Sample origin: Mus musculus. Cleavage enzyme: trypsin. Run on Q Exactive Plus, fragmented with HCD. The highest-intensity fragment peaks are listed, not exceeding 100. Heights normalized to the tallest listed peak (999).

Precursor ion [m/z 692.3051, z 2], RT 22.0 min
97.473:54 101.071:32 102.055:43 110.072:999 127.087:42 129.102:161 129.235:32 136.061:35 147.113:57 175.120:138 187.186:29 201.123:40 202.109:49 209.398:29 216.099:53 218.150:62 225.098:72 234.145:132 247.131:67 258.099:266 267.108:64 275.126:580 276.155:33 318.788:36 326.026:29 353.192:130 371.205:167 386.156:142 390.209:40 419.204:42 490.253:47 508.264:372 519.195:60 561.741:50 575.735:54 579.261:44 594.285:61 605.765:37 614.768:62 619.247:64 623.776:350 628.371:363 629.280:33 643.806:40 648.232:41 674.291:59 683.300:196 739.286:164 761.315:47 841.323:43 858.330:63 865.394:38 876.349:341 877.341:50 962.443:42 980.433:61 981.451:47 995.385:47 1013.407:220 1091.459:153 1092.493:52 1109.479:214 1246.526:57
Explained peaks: imm. E 102.055, imm. H 110.072, y1-H2O 129.102, y1 147.113, int(HS) 225.098, y2 234.145, a2 247.131, int(HE) 267.108, b2 275.126, y3-H2O 353.192, y3 371.205, b3-H2O 386.156, y4-H2O 490.253, y4 508.264, b4 519.195, b9++ 575.735, y10-H2O++ 614.768, b10++ 619.247, y10++ 623.776, b5 648.232, precursor-H2O++ 683.300, b6 761.315, b7-H2O 858.330, b7 876.349, y8-H2O 962.443, y8 980.433, b8-H2O 995.385, b8 1013.407, y9-H2O 1091.459, y9 1109.479, y10 1246.526
Proposed peptides:
* HHEDEIDHHSK	confident, 99%
Modifications: none | Chemical formula: C57H82N20O21 | Error: -0.5 ppm | Intensity explained: 71% | Backbone bonds with an ion: 10 of 10 | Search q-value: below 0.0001 | Source protein: ATPase inhibitor, mitochondrial (Atp5if1, O35143) | Protein's organism: Mus musculus | Residues the ladder does not order: none